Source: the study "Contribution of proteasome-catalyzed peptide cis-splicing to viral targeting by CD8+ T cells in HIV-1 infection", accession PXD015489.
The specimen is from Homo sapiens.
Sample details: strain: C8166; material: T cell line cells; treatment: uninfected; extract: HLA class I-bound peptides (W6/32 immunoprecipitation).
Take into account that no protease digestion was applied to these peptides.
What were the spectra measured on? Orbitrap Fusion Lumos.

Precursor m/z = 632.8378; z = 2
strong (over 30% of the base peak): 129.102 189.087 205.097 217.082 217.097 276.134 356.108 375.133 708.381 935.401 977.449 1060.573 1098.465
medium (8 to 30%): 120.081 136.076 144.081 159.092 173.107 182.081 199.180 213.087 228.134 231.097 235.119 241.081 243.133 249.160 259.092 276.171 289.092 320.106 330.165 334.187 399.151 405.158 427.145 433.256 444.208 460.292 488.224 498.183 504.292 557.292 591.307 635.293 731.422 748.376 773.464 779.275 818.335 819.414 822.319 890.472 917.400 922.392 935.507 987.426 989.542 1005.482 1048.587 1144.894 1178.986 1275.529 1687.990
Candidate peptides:
1. SELNIPHVVAW: almost certain
Mods: none
Error: -0.1 ppm
Share of listed intensity explained: 33%
Backbone bonds with an ion: 7 of 10
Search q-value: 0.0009
Protein match: Calmodulin-regulated spectrin-associated protein 2 (CAMSAP2, Q08AD1)
Protein positions: 728-738
Interpreted peaks:
- 159.092: imm(W)
- 189.087: a2
- 205.097: y1
- 217.082: b2
- 276.134: y2
- 330.165: b3
- 334.187: internal PHV
- 433.256: internal PHVV
- 444.208: b4
- 504.292: internal PHVVA
- 557.292: b5
- 708.381: y6
- 890.472: b8
- 935.507: y8
- 989.542: b9
- 1048.587: y9
- 1060.573: b10